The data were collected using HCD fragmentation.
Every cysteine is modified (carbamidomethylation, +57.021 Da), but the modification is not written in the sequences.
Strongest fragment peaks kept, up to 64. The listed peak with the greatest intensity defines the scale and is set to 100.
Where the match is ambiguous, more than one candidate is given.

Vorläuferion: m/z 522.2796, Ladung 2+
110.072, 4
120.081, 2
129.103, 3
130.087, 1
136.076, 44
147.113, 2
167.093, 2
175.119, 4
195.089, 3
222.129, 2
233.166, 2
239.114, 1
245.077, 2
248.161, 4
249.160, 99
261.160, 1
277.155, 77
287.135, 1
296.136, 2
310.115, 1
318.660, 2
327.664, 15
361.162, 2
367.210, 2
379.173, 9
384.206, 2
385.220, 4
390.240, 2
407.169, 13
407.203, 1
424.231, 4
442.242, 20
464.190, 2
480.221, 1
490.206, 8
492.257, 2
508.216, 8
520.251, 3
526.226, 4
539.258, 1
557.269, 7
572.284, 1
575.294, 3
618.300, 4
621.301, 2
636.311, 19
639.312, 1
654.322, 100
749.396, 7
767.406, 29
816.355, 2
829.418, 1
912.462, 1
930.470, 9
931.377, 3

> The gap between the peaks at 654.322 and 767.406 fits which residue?
The two peaks differ by 113.084; this matches leucine or isoleucine (L/I), residue mass 113.084.

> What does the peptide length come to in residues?
Length: 9 residues.

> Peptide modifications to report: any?
No reportable modification.

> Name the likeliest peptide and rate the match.
1. IYIPDGHTK [0.99]

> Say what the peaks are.
y1	147.113
y2	248.161
y3	385.220
y4	442.242
y5	557.269
y6	654.322
y6²⁺	327.664
y7	767.406
y7²⁺	384.206
y8	930.470
b2	277.155
b3	390.240
y1-H2O	129.103
y1-NH3	130.087
y3-H2O	367.210
y4-H2O	424.231
y5-H2O	539.258
y6-H2O	636.311
y6-H2O²⁺	318.660
y7-H2O	749.396
y8-H2O	912.462
a2	249.160
int(GH-CO)	167.093
int(GH)	195.089
int(HT)	239.114
int(GHT)	296.136
int(DGH)	310.115
int(PDGH)	407.169
int(PDGHT)	508.216
imm(H)	110.072
imm(Y)	136.076